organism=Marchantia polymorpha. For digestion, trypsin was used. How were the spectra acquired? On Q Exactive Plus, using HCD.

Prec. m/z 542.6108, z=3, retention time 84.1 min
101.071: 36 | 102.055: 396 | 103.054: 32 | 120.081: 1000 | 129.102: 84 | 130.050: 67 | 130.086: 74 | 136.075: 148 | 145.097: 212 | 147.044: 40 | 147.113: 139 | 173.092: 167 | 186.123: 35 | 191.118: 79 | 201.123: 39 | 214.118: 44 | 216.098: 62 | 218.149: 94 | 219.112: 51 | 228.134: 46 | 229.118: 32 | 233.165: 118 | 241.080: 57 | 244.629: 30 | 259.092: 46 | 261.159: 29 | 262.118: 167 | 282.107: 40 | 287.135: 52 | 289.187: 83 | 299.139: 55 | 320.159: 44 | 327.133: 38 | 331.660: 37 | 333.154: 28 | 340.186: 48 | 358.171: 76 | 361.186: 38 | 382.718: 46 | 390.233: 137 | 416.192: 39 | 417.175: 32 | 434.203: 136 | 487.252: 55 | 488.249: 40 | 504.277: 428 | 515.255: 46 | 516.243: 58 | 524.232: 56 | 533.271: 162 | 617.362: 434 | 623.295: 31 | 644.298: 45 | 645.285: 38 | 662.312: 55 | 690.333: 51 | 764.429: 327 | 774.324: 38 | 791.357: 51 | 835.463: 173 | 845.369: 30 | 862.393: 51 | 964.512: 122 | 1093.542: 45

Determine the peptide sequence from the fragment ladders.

The 3+ precursor ion, m/z 542.6108, has neutral mass 1624.811 Da.

y ladder (C-terminus first), start = water + proton (19.018):
y1 147.113: +128.095 = K
y2 218.149: +71.036 = A
y3 289.187: +71.038 = A
y4 390.233: +101.046 = T
y5 504.277: +114.044 = N
y6 617.362: +113.085 = L/I
y7 764.429: +147.067 = F
y8 835.463: +71.034 = A
y9 964.512: +129.049 = E
y10 1093.542: +129.030 = E
Beyond the last y ion, up to the whole peptide (MH+): 532.28 = an unassigned stretch

b series, read from the N-terminus, starting from a proton (1.007):
b2 173.092: +172.085 = possibly A + T
b3 320.159: +147.067 = F
b4 434.203: +114.044 = N
b5 533.271: +99.068 = V
b6 662.312: +129.041 = E
b7 791.357: +129.045 = E
b8 862.393: +71.036 = A

Sequence with mass gaps: [gap 172.085]FNVEEAFLNTAAK. Any L could be I.

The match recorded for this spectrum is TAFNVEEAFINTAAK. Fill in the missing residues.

172.085 = TA (calculated 172.085)
Whole peptide: calculated 1624.810 Da, measured 1624.811.

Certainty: 99%
Peaks accounted for: immonium F 120.081; y6 617.362; y5 504.277; immonium E 102.055; y7 764.429; y3^2 145.097; y8 835.463; b2 173.092; int FN 262.118; b5 533.271; y1 147.113; y4 390.233; b4 434.203; y9 964.512; int FI-CO 233.165; y2 218.149; y1-H2O 129.102; y3 289.187; int AF-CO 191.118; int NTAA 358.171; y1-NH3 130.086; int NT 216.098; b5-NH3 516.243; int EE-H2O 241.080; y5-NH3 487.252; b6 662.312; int NTA 287.135; b8 862.393; b7 791.357; int AF 219.112; int EE 259.092; int IN 228.134; y7^2 382.718; b6-H2O 644.298; y10 1093.542; b3 320.159; int NV 214.118; b4-H2O 416.192; y2-NH3 201.123; b6-NH3 645.285; int FNV 361.186; b7-NH3 774.324; int NV-CO 186.123; int VE 229.118; b4-NH3 417.175; b8-NH3 845.369; int FI 261.159; int AFN 333.154